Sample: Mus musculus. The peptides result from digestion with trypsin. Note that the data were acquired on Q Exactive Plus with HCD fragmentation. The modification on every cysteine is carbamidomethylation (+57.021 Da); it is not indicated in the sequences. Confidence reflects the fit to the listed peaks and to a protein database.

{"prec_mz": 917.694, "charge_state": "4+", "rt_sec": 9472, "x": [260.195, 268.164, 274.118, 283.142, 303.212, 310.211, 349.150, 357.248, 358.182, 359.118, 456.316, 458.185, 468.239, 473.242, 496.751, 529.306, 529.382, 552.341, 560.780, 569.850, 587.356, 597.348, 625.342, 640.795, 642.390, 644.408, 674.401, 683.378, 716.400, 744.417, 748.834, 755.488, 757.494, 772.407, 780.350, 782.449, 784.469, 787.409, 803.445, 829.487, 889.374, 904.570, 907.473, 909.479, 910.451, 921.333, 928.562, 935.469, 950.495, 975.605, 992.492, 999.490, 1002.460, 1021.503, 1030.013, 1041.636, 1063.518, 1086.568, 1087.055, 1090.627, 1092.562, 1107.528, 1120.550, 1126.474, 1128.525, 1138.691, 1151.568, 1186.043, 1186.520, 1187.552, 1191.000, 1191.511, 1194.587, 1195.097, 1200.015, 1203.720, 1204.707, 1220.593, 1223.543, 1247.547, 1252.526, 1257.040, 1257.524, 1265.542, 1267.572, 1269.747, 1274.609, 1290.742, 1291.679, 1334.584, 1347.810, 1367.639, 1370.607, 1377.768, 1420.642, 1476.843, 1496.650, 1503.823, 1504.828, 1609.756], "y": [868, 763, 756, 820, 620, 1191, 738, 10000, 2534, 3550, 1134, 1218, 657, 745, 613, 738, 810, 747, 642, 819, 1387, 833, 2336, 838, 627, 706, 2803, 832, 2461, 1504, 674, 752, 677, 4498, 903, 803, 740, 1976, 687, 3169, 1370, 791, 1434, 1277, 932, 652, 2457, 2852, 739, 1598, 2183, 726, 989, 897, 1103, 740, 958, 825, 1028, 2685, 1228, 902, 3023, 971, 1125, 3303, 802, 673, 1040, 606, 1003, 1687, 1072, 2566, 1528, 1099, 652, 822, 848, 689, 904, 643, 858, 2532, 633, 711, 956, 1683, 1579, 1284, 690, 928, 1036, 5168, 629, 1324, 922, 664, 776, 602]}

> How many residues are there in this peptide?
Residue count: 32.

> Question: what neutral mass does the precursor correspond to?
Computed: 3666.747 Da. Method: (m/z − 1.00728) × 4.

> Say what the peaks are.
260.195 -> y2; 268.164 -> internal-PGL; 310.211 -> internal-PIV; 349.150 -> internal-YGQ; 357.248 -> y3; 358.182 -> b3; 456.316 -> y4; 468.239 -> b8(2+); 473.242 -> internal-VLEM; 496.751 -> b9(2+); 552.341 -> internal-PIVLE; 560.780 -> b10(2+); 569.850 -> y10(2+); 587.356 -> y5; 597.348 -> a6; 625.342 -> b6; 640.795 -> b11(2+); 683.378 -> internal-PIVLEM; 716.400 -> y6; 744.417 -> a7; 748.834 -> b13(2+); 772.407 -> b7; 829.487 -> y7; 907.473 -> a8; 928.562 -> y8; 935.469 -> b8; 992.492 -> b9; 1021.503 -> y18-NH3(2+); 1030.013 -> y18(2+); 1041.636 -> y9; 1086.568 -> y19(2+); 1092.562 -> a10; 1120.550 -> b10; 1126.474 -> b20(2+); 1138.691 -> y10; 1191.000 -> b21-H2O(2+); 1191.511 -> b21-NH3(2+); 1194.587 -> y21(2+); 1195.097 -> y21(2+) M+1; 1200.015 -> b21(2+); 1257.040 -> b22-NH3(2+); 1265.542 -> b22(2+); 1269.747 -> y11; 1274.609 -> y22(2+); 1367.639 -> b12; 1370.607 -> b24(2+); 1496.650 -> b13; 1503.823 -> y13; 1504.828 -> y13 M+1; 1609.756 -> b14

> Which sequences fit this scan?
1. SNRPGLFYGQCSEICGSNHSFMPIVLEMVPLK: 0.99

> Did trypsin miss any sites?
Count: 0.

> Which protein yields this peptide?
Cytochrome c oxidase subunit 2 (Mtco2, P00405), residues 186 to 217 (not unique: other genes encoding it, 1).